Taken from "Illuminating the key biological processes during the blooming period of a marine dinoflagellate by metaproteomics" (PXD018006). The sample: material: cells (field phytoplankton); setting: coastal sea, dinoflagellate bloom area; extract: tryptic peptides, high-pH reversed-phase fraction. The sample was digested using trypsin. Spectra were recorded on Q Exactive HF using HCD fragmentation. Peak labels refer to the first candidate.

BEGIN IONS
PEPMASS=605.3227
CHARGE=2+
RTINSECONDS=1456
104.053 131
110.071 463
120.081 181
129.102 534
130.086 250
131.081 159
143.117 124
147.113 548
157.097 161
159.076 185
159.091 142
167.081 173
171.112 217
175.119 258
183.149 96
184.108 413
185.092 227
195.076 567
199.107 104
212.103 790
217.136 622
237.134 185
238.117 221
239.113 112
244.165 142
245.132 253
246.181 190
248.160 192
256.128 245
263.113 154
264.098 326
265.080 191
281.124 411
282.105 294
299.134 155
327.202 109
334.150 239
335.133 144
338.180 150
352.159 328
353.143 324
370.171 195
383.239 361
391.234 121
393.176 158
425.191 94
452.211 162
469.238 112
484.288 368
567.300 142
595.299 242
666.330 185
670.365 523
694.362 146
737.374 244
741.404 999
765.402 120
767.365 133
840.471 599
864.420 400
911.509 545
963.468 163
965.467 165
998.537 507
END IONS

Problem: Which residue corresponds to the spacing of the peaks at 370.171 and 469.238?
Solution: Gap 99.067: valine (V), residue mass 99.068.

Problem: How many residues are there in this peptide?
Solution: Its length is 11 residues.

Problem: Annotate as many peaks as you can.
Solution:
mz,ion
147.113,y1
246.181,y2
383.239,y3
484.288,y4
670.365,y5
741.404,y6
840.471,y7
911.509,y8
998.537,y9
212.103,b2
299.134,b3
370.171,b4
469.238,b5
129.102,y1-H2O
130.086,y1-NH3
195.076,b2-NH3
281.124,b3-H2O
282.105,b3-NH3
352.159,b4-H2O
353.143,b4-NH3
452.211,b5-NH3
184.108,a2
131.081,internal SA-CO
143.117,internal AV-CO
157.097,internal PS-CO
159.076,internal SA
167.081,internal PS-H2O
171.112,internal AV
185.092,internal PS
237.134,internal HV
238.117,internal PSA-H2O
239.113,internal TH
256.128,internal PSA
338.180,internal THV
425.191,internal WTH
110.071,imm. H
159.091,imm. W

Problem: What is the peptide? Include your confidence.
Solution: NPSAVAWTHVK
Confidence: high, 99%